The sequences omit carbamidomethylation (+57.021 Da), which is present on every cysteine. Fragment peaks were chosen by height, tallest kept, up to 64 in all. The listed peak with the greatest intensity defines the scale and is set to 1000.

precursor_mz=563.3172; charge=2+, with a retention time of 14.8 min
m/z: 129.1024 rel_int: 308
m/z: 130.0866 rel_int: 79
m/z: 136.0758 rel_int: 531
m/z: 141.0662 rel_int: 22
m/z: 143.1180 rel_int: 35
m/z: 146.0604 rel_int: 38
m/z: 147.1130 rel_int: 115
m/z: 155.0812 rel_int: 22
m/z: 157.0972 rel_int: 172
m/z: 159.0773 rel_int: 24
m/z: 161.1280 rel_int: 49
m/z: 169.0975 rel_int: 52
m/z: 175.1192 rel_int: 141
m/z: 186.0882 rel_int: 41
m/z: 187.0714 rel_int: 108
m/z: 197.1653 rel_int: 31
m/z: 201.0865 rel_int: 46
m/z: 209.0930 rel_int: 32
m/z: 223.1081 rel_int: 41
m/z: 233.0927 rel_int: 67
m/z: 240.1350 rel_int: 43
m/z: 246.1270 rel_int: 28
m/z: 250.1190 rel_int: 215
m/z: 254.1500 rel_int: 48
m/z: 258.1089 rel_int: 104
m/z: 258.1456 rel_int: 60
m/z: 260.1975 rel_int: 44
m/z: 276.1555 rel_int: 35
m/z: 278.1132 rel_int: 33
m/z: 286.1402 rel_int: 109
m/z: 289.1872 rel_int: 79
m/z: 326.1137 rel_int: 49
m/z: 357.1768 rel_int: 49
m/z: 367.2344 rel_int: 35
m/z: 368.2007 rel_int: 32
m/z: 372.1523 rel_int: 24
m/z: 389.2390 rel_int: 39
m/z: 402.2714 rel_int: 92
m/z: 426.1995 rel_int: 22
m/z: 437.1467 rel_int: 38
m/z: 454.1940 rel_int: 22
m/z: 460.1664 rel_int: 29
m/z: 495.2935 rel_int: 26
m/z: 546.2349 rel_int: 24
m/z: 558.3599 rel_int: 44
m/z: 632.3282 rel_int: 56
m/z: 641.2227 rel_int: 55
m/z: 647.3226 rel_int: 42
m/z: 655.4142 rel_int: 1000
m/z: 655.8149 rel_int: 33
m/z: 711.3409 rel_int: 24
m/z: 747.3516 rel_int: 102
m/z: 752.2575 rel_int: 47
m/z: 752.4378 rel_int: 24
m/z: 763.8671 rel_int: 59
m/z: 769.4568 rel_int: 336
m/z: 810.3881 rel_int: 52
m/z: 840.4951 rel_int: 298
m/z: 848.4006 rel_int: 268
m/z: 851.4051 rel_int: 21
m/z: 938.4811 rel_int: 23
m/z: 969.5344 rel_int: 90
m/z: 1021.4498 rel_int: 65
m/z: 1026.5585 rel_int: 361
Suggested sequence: VGEANPK(ac)LQK
Confidence: strong
Close rivals: none close
PTMs: acetylation on K7
Molecular formula: C49H84N14O16
Share of listed intensity explained: 56%
Bonds covered: 7 of 9
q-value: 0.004
Order not fixed by the main ion series: K7-Q9
Fragment annotation:
  129.1024 a2
  130.0866 y1-NH3
  143.1180 immonium K(ac)
  147.1130 y1
  157.0972 b2
  159.0773 internal-GE-CO
  186.0882 internal-AN
  187.0714 internal-GE
  201.0865 internal-EA
  258.1089 internal-GEA
  258.1456 a3
  286.1402 b3
  357.1768 b4
  372.1523 internal-GEAN
  454.1940 b5-NH3
  495.2935 internal-NPK(ac)L
  558.3599 y4
  655.4142 y5
  752.4378 y6-NH3
  769.4568 y6
  840.4951 y7
  969.5344 y8
  1026.5585 y9

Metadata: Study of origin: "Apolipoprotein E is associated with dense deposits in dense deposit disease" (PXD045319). Source species: Homo sapiens. The sample: material: laser-microdissected glomeruli (FFPE kidney biopsy). Proteolysis: trypsin.